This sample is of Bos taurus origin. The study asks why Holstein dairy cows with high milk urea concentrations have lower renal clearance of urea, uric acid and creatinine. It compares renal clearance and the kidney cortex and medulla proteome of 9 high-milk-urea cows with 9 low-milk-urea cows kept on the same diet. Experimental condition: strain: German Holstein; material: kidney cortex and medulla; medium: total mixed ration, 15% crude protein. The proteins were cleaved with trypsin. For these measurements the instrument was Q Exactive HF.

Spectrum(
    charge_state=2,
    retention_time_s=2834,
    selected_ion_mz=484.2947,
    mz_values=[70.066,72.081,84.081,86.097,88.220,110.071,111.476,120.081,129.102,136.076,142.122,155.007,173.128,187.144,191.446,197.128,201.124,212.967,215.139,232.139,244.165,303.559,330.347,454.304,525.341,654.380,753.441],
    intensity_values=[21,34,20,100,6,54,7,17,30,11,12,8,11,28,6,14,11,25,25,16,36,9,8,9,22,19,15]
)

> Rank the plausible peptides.
LTVEAPLPK
Conf.: 0.99

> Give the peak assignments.
imm L/I (86.097); y2 (244.165); imm V (72.081); y1-H2O (129.102); a2 (187.144); b2 (215.139); y5 (525.341); imm P (70.066); imm K-NH3 (84.081); y6 (654.380); y7 (753.441); b2-H2O (197.128); int. TV-CO (173.128); int. TV (201.124); y4 (454.304)